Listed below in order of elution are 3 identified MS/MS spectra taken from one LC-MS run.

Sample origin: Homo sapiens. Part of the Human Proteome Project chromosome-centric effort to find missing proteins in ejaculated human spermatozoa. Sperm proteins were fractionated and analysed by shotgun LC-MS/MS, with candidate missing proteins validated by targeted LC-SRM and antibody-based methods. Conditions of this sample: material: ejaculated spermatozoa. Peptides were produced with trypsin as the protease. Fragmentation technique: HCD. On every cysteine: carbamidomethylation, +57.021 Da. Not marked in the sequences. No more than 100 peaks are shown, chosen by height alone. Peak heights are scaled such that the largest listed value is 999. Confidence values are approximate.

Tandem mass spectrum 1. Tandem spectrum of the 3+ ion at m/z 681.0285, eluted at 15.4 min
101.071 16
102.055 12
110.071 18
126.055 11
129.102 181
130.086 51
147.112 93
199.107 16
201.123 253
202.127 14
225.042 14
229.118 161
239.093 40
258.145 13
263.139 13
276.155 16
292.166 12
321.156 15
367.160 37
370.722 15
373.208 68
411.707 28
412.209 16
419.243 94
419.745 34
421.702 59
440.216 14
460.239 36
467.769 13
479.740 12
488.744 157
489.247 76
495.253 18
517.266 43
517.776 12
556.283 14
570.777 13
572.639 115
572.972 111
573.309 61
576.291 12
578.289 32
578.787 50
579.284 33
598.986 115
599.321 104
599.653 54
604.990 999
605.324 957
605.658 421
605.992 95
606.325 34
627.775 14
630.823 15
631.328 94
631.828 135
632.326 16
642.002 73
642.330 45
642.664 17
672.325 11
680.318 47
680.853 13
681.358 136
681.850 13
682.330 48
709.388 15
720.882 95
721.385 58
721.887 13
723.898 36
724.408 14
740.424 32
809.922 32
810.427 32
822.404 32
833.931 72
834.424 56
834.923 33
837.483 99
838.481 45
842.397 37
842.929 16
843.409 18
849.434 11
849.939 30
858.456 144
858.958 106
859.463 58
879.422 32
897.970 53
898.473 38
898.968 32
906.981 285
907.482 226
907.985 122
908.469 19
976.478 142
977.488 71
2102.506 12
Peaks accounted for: [(147.112, "y1 +K"), (276.155, "y2 +E"), (373.208, "y3 +P"), (460.239, "y4 +S"), (822.404, "y8"), (411.707, "y8^2"), (879.422, "y9 +G"), (440.216, "y9^2"), (976.478, "y10 +P"), (488.744, "y10^2"), (723.898, "y14^2"), (809.922, "y16^2 +GD"), (858.456, "y17^2 +P"), (572.639, "y17^3"), (906.981, "y18^2 +P"), (604.990, "y18^3"), (229.118, "b2 +VE"), (129.102, "y1-18"), (130.086, "y1-17"), (258.145, "y2-18"), (479.740, "y10-18^2"), (849.939, "y17-17^2"), (897.970, "y18-18^2"), (201.123, "a2"), (367.160, "PPGD internal"), (495.253, "PPGDK internal"), (102.055, "imm E"), (110.071, "imm H"), (202.127, "a2 M+1"), (412.209, "y8^2 M+1"), (489.247, "y10^2 M+1"), (572.972, "y17^3 M+1"), (573.309, "y17^3 M+2"), (605.324, "y18^3 M+1"), (605.658, "y18^3 M+2"), (605.992, "y18^3 M+3"), (810.427, "y16^2 M+1"), (858.958, "y17^2 M+1"), (859.463, "y17^2 M+2"), (898.473, "y18-18^2 M+1"), (898.968, "y18-18^2 M+2"), (907.482, "y18^2 M+1"), (907.985, "y18^2 M+2"), (977.488, "y10 M+1")]
Candidates:
* VEPPGDKTLKPGPGAHSPEK, probability 99%
Mass error: -0.2 ppm
Matched intensity: 72%
Species: Homo sapiens
Measured neutral mass: 2040.064 Da

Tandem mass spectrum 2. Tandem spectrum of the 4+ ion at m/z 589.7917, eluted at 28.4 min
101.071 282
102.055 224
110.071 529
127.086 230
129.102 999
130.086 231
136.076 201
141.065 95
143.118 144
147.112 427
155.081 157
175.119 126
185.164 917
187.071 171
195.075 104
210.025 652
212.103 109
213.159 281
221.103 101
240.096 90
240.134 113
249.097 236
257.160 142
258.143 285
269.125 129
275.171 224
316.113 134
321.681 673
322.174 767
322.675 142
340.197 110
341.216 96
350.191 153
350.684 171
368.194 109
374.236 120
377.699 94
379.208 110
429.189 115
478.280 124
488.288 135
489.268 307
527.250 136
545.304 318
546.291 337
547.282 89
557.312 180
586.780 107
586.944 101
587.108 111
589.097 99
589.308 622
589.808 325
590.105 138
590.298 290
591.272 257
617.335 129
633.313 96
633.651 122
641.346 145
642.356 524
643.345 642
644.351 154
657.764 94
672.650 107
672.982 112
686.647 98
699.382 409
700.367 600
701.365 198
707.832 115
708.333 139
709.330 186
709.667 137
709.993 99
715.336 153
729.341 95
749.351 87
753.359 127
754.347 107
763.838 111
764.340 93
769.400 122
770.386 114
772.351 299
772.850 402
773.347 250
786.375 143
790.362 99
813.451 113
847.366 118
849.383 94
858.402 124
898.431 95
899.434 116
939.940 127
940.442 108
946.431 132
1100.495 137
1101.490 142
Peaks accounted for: [(147.112, "y1 +K"), (275.171, "y2 +Q"), (374.236, "y3 +V"), (489.268, "y4 +N[Deamidated]"), (546.291, "y5 +G"), (643.345, "y6 +P"), (322.174, "y6^2"), (700.367, "y7 +G"), (350.684, "y7^2"), (813.451, "y8 +L"), (858.402, "y16^2"), (939.940, "y17^2 +Y"), (672.650, "y18^3 +H"), (715.336, "y19^3 +Q"), (213.159, "b2 +VL"), (341.216, "b3 +Q"), (478.280, "b4 +H"), (641.346, "b5 +Y"), (769.400, "b6 +Q"), (898.431, "b7 +E"), (1100.495, "b9 +SD"), (707.832, "b12^2 +KGE"), (772.351, "b13^2 +E"), (129.102, "y1-18"), (130.086, "y1-17"), (257.160, "y2-18"), (258.143, "y2-17"), (763.838, "b13-17^2"), (185.164, "a2"), (127.086, "GP-28 internal"), (155.081, "GP internal"), (187.071, "GE internal"), (212.103, "GPG internal"), (316.113, "GEE internal"), (379.208, "LQH internal"), (429.189, "QHY internal"), (101.071, "imm Q"), (102.055, "imm E"), (110.071, "imm H"), (136.076, "imm Y"), (322.675, "y6^2 M+1"), (644.351, "y6 M+1"), (672.982, "y18^3 M+1"), (701.365, "y7 M+1"), (708.333, "b12^2 M+1"), (764.340, "b13-17^2 M+1"), (772.850, "b13^2 M+1"), (773.347, "b13^2 M+2"), (940.442, "y17^2 M+1"), (1101.490, "b9 M+1")]
Candidates:
* VLQHYQESDKGEELGPGN[Deamidated]VQK, probability 95%
Mass error: +1.5 ppm
Matched intensity: 58%
Species: Homo sapiens
Measured neutral mass: 2355.138 Da

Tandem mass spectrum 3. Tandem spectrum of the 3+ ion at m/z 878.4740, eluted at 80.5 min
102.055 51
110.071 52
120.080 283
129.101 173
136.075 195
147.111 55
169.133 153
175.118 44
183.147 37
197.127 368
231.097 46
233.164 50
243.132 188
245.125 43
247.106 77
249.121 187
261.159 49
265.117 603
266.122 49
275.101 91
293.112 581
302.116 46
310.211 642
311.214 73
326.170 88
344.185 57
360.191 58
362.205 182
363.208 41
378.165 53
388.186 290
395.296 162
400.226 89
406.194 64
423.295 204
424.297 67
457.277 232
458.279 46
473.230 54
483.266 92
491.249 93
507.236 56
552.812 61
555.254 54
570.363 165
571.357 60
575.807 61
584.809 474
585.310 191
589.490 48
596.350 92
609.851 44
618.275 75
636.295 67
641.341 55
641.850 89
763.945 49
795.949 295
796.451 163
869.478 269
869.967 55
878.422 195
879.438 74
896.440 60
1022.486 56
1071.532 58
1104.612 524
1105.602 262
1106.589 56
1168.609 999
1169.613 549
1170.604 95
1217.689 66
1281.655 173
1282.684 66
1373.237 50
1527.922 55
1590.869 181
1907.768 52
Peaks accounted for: [(147.111, "y1 +K"), (483.266, "y4 +HQA"), (596.350, "y5 +L"), (1168.609, "y11"), (584.809, "y11^2"), (641.341, "y12^2 +L"), (1590.869, "y15 +PVL"), (795.949, "y15^2"), (869.478, "y16^2 +F"), (293.112, "b2 +EY"), (406.194, "b3 +L"), (636.295, "b5 +ET"), (896.440, "b7 +FI"), (129.101, "y1-18"), (1104.612, "y11-64"), (552.812, "y11-64^2"), (575.807, "y11-18^2"), (1217.689, "y12-64"), (1105.602, "y20-18^2"), (275.101, "b2-18"), (388.186, "b3-18"), (618.275, "b5-18"), (102.055, "a1"), (265.117, "a2"), (169.133, "PV-28 internal"), (197.127, "PV internal"), (231.097, "ET internal"), (233.164, "FI-28 internal"), (243.132, "LE internal"), (245.125, "FP internal"), (249.121, "TF internal"), (261.159, "FI internal"), (266.122, "HQ internal"), (302.116, "PGM[Oxidation] internal"), (310.211, "PVL internal"), (362.205, "TFI internal"), (378.165, "ETF internal"), (423.295, "PVLL internal"), (457.277, "IFPV internal"), (491.249, "LETF internal"), (110.071, "imm H"), (120.080, "imm F"), (136.075, "imm Y"), (311.214, "PVL internal M+1"), (363.208, "TFI internal M+1"), (424.297, "PVLL internal M+1"), (458.279, "IFPV internal M+1"), (585.310, "y11^2 M+1"), (796.451, "y15^2 M+1"), (1169.613, "y11 M+1")]
Candidates:
* EYLETFIFPVLLPGM[Oxidation]ASLLHQAK, probability 90%
Mass error: +1.0 ppm
Matched intensity: 82%
Species: Homo sapiens
Measured neutral mass: 2632.400 Da